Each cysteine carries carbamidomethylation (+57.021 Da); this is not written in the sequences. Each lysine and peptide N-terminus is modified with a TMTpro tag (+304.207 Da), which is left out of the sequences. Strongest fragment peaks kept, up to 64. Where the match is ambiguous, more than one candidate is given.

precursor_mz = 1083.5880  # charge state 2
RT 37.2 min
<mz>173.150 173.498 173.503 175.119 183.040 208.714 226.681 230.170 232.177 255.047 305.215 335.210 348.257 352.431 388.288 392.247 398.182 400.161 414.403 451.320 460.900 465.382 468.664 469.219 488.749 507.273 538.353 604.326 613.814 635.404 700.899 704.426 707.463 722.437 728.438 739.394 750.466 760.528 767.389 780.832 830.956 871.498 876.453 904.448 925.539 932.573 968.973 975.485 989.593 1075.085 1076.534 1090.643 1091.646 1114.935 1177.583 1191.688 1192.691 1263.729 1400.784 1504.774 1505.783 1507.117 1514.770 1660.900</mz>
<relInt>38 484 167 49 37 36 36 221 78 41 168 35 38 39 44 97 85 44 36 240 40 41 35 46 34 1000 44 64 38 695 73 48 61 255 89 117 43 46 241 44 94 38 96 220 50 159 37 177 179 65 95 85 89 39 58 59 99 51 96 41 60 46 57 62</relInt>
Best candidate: SDPYHATTGPLSPSK, probability 99%
Chemical formula: C84[13C]14H154N20[15N]4O30
Intensity explained: 61%
Cleavages seen: 13 of 14
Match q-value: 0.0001
Taxon: Rattus norvegicus
Measured neutral mass: 2165.161 Da
Ion assignments:
507.27,b2
635.40,y3
722.44,y4
767.39,b4
451.32,y1
904.45,b5
989.59,y7
975.49,b6
305.22,tag ion
932.57,y6
739.39,a4
392.25,b1
876.45,a5
1076.53,b7
1091.65,y8 isotope
1090.64,y8
398.18,PYH internal
604.33,b3
1191.69,y9
1177.58,b8
704.43,y4-18
469.22,PYHA internal
538.35,y2

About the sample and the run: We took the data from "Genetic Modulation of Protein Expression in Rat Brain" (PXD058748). Source organism: Rattus norvegicus. Experimental condition: material: whole brain. For digestion, trypsin was used. Mass spectrometer: Orbitrap Fusion. Fragmentation method: HCD.